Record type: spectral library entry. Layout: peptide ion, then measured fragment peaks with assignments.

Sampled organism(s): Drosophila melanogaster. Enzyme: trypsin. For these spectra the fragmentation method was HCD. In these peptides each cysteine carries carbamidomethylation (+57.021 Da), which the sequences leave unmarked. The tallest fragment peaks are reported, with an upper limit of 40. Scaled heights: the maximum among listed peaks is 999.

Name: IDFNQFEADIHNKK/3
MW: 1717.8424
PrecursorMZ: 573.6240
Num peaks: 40
101.072 98 immonium Q
102.056 114 immonium E
110.072 114 immonium H
120.082 999 immonium F
129.103 183 y1-H2O
130.087 87 y1-NH3
132.077 91
136.076 160
147.113 156 y1
157.134 65
159.113 65
183.114 207
187.108 110
201.124 358 a2
226.083 88
229.119 379 b2
235.109 250 int DF-CO
240.099 131
243.110 234 int NQ
245.093 83
251.151 67 int IH
252.110 69 int HN
258.109 146
262.120 169 int FN
263.103 139 int DF
275.208 96 y2
303.398 192
377.147 86 int DFN
389.251 173 y3
390.179 134 int FNQ
526.311 262 y4
606.811 78 y10-NH3++
639.397 230 y5
672.344 76 y11++
745.875 69 y12++
754.425 143 y6
803.891 80
825.461 266 y7
954.504 280 y8
1101.573 293 y9
Match probability: 99%